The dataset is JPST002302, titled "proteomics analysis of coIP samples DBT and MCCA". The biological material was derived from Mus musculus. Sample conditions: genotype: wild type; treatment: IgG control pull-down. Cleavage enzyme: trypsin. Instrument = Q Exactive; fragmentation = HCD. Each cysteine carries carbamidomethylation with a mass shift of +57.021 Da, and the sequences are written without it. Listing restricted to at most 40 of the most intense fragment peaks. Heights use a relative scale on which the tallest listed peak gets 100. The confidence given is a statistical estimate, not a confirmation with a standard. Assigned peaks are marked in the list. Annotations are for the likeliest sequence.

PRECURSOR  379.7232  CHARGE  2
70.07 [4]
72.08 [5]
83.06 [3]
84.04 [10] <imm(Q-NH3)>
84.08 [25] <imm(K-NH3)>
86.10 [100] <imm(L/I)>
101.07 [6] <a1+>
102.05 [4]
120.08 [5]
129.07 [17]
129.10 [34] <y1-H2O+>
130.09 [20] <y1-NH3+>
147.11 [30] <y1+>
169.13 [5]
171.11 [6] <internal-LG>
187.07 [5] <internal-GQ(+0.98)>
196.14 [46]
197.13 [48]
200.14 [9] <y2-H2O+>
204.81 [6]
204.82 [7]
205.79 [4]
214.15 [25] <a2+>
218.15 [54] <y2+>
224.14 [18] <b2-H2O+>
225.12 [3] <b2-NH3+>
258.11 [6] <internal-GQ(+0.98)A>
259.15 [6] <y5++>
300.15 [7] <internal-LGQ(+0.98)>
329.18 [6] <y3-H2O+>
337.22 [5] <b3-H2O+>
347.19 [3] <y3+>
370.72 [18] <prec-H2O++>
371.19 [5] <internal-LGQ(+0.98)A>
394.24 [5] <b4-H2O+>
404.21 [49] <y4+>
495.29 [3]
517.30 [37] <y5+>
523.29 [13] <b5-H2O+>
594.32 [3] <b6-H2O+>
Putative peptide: QILGQ(+0.98)AK [very high, 99%]
Molecular formula: C33H59N9O11
Error: -2.1 ppm
Matched intensity: 76%
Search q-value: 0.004
Taxon: Mus musculus
Neutral mass: 757.432 Da